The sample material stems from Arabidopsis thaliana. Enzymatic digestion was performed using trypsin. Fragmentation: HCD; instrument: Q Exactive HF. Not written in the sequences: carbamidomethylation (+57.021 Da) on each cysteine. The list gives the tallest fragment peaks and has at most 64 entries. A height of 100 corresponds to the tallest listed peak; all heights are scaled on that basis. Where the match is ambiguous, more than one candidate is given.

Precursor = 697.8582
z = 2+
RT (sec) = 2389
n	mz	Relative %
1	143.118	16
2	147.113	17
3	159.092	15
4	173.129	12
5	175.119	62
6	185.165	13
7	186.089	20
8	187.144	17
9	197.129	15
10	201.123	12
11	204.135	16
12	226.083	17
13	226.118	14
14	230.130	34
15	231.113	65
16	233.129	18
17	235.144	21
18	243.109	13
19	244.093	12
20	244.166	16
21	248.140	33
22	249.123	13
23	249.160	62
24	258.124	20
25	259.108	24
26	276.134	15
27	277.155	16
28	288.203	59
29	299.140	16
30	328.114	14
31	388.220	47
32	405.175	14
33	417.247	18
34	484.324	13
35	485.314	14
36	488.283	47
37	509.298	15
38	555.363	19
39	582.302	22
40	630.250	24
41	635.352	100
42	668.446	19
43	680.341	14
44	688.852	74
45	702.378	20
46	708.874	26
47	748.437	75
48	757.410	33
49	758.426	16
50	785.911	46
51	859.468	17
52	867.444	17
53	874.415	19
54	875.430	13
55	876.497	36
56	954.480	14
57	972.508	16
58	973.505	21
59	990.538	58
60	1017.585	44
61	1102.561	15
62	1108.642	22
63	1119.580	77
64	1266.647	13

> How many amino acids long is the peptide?
11 amino acid residues.

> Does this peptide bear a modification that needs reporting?
No modification to report.

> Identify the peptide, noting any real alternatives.
QFENQLFAEIR
Match confidence: 0.99

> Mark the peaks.
175.12 y1 +R, 288.20 y2 +I, 417.25 y3 +E, 488.28 y4 +A, 635.35 y5 +F, 748.44 y6 +L, 876.50 y7 +Q, 990.54 y8 +N, 1119.58 y9 +E, 1266.65 y10 +F, 276.13 b2 +QF, 405.18 b3 +E, 859.47 y7-NH3, 973.51 y8-NH3, 1102.56 y9-NH3, 258.12 b2-H2O, 259.11 b2-NH3, 630.25 b5-NH3, 248.14 a2, 688.85 prec-H2O 2+, 226.08 internal-EN-H2O, 243.11 internal-NQ, 244.09 internal-EN

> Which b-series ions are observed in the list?
b2 and b3.